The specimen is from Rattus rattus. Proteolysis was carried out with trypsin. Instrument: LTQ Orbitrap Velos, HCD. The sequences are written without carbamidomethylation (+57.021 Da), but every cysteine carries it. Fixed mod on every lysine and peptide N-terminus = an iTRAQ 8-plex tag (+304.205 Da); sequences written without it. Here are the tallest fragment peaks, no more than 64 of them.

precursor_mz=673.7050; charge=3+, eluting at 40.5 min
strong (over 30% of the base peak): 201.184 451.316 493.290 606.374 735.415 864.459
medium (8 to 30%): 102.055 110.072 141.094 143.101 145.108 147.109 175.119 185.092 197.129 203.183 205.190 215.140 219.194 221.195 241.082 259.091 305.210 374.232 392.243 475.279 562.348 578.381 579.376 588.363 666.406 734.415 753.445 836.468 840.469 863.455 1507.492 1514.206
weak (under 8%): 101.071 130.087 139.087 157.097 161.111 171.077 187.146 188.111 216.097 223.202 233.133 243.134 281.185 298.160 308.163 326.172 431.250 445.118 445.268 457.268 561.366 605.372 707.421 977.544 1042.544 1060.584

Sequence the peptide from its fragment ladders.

The precursor's neutral mass is 2018.093 Da, given m/z 673.7050 and charge 3+.

y series from the C-terminal end, starting value H2O + H+ (19.018):
y1 451.316: +432.298 = K(+304.21)
y2 579.376: +128.060 = Q
y3 666.406: +87.030 = S
y4 753.445: +87.039 = S
y5 840.469: +87.024 = S
From the last y ion to the whole peptide (MH+): 1178.63 = a gap of unknown composition

Series: b; read from: N-terminus; start: a proton (1.007):
b1 392.243: +391.236 = S with the terminal +304.21
b2 493.290: +101.047 = T
b3 606.374: +113.084 = L/I
b4 735.415: +129.041 = E
b5 864.459: +129.044 = E
b6 977.544: +113.085 = L/I

b 977.544 plus y 840.469 differs from the neutral mass plus two protons by 202.09 = maybe A + M, or T + T; order not shown

Together the steps give STLEEL[202.09]SSSQK, with each open stretch written as its mass. L = Leu or Ile.

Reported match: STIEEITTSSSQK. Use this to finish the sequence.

202.09 = TT (calculated 202.095)
Peptide mass: 2018.099 Da (calculated).

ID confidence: firm, 99%
Fragment ions: Imm-Q at 101.071 | Imm-E at 102.055 | internal-TI-CO at 187.146 | internal-TI-H2O at 197.129 | internal-TI at 215.140 | internal-SQ at 216.097 | internal-EE-H2O at 241.082 | internal-IE at 243.134 | internal-EE at 259.091 | cleaved tag at 305.210 | b1 at 392.243 | y1 at 451.316 | b2-H2O at 475.279 | b2 at 493.290 | y2-H2O at 561.366 | y2-NH3 at 562.348 | a3 at 578.381 | y2 at 579.376 | b3-H2O at 588.363 | b3 at 606.374 | y3 at 666.406 | a4 at 707.421 | b4 at 735.415 | y4 at 753.445 | a5 at 836.468 | y5 at 840.469 | b5 at 864.459 | b6 at 977.544 | b7-H2O at 1060.584